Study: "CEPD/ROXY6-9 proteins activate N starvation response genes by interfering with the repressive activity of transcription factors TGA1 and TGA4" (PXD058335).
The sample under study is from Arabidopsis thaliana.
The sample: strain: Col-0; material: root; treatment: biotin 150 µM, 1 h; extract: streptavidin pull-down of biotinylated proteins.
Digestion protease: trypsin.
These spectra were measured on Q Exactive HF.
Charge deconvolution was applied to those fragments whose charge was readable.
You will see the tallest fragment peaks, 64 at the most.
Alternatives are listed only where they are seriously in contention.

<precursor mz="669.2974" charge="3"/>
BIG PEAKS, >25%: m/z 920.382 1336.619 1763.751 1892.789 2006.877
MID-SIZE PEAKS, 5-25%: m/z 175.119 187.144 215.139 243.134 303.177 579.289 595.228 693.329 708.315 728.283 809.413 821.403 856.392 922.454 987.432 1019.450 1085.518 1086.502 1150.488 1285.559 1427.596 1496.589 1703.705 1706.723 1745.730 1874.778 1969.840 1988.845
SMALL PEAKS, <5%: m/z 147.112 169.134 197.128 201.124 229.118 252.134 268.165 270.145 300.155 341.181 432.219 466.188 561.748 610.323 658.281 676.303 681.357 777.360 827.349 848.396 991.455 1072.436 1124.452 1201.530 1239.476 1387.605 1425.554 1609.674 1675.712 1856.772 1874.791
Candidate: LEGPIAWDVMYNFEQR, carrying a calcium ion in place of two protons (+37.947 Da) at an undetermined site, 0.90
Precursor neutral mass: 2004.870 Da
Identified fragments: 1763.751 y14, 920.382 b8, 1892.789 y15, 215.139 a2, 1874.778 y15-H2O, 1745.730 y14-H2O, 1706.723 y13, 856.392 y6, 987.432 y7, 693.329 y5, 303.177 y2, 1086.502 y8, 1496.589 y11, 243.134 b2, 1703.705 b14, 1019.450 b9, 1427.596 b12, 175.119 y1, 1150.488 b10, 579.289 y4, 1609.674 y12, 1425.554 y10, 991.455 a9, 676.303 y5-NH3, 432.219 y3, 300.155 b3, 268.165 int. GPI, 1239.476 y9, 1675.712 a14